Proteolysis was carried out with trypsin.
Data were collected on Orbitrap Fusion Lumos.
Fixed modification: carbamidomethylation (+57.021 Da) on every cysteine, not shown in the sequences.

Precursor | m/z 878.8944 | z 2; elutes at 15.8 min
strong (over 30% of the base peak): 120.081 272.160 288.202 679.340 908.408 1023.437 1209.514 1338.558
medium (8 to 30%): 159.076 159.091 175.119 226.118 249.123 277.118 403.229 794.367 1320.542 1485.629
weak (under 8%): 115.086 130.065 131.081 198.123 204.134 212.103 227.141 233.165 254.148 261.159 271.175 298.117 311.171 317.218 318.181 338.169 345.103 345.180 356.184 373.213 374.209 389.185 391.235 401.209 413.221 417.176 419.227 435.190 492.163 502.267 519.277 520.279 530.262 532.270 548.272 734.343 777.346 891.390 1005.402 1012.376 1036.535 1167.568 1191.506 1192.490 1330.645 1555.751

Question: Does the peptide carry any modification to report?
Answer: No modification to report.

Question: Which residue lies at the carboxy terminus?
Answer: R = arginine.

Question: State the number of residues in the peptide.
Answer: Number of residues: 14.

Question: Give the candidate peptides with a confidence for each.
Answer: TGLFEWDNDFEDIR
Posterior probability: 99%

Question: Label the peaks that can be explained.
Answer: 120.081 [imm F], 131.081 [a2], 159.076 [b2], 159.091 [imm W], 175.119 [y1], 233.165 [int(LF-28)], 249.123 [int(FE-28)], 254.148 [b3-18], 261.159 [int(LF)], 271.175 [y2-17], 272.160 [b3], 277.118 [int(FE)], 288.202 [y2], 318.181 [int(GLF)], 345.103 [int(DND)], 391.235 [a4], 403.229 [y3], 419.227 [b4], 520.279 [a5], 530.262 [b5-18], 532.270 [y4], 548.272 [b5], 679.340 [y5], 734.343 [b6], 777.346 [y6-17], 794.367 [y6], 891.390 [y7-17], 908.408 [y7], 1023.437 [y8], 1191.506 [y9-18], 1192.490 [y9-17], 1209.514 [y9], 1320.542 [y10-18], 1338.558 [y10], 1485.629 [y11]

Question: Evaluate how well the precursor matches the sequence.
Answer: The calculated m/z comes out at 878.8943, for an error of +0.1 ppm.

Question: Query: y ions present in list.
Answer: y1, y2, y3, y4, y5, y6, y7, y8, y9, y10 and y11.

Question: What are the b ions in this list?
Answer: b2, b3, b4, b5 and b6.